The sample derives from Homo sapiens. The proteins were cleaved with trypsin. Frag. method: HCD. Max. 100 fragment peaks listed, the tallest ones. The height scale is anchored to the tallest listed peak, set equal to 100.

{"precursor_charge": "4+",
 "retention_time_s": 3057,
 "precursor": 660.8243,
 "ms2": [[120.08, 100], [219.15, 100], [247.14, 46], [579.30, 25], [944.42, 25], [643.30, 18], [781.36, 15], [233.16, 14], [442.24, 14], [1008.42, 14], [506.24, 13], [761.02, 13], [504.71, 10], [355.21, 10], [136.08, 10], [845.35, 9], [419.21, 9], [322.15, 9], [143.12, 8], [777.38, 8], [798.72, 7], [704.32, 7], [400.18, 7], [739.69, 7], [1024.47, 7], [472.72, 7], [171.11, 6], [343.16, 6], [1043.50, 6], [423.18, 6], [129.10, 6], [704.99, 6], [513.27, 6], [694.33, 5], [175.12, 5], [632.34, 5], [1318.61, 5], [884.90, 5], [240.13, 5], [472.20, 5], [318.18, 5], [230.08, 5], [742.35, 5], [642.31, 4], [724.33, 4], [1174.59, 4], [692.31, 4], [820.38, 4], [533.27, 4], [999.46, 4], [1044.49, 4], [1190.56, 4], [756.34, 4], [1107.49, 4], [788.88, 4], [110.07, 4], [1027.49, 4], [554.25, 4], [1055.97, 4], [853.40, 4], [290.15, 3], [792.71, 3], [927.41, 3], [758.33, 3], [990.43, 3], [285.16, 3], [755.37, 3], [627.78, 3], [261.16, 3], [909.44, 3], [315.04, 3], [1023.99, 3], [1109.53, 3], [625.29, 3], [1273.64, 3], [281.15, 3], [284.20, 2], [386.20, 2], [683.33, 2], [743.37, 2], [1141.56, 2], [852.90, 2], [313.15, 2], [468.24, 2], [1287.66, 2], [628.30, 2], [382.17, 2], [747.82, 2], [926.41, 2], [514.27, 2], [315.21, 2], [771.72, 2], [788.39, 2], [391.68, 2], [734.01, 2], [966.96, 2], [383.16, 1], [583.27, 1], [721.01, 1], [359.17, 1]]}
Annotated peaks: 120.08 [F immonium], 219.15 [a2], 247.14 [b2], 579.30 [y5-CH4SO], 944.42 [y8-CH4SO], 643.30 [y5], 781.36 [y7-CH4SO], 233.16 [int FI-CO], 442.24 [y4-CH4SO], 1008.42 [y8], 506.24 [y4], 761.02 [y20 3+], 504.71 [y8 2+], 355.21 [y3-CH4SO], 136.08 [Y immonium], 845.35 [y7], 419.21 [y3], 322.15 [y2], 143.12 [int IG-CO], 798.72 [y21 3+], 704.32 [y18 3+], 400.18 [int GIND], 472.72 [y8-CH4SO 2+], 171.11 [int IG], 343.16 [int IND], 423.18 [y7 2+], 694.33 [y6-CH4SO], 175.12 [y1], 1318.61 [y12-CH4SO], 884.90 [y15 2+], 472.20 [int NDLE], 318.18 [int FIG], 230.08 [int ND], 724.33 [y13-CH4SO 2+], 820.38 [y14 2+], 1190.56 [y10-CH4SO], 756.34 [y13 2+], 1107.49 [y9], 110.07 [H immonium], 554.25 [y9 2+], 1055.97 [y18 2+], 853.40 [y15-CH4SO 2+ 13C], 758.33 [y6], 285.16 [int GIN], 627.78 [y10 2+], 261.16 [int FI], 625.29 [y5-H2O], 284.20 [int IGI], 386.20 [int KEGA], 852.90 [y15-CH4SO 2+], 313.15 [y5-H2O 2+], 747.82 [y13-NH3 2+]
Sequence: VFIGINDLEKEGAFVYSDHSPM[+15.9949]R
Confidence: high
Modifications: oxidation on M22 | Monoisotopic mass: 2639.2690 Da | Protein: Collectin-11 (COLEC11, Q9BWP8) | Location: 201-223 | Protein's organism: Homo sapiens | Order taken from the database: V1-F2, G4-I5, N6-L8, E11-A13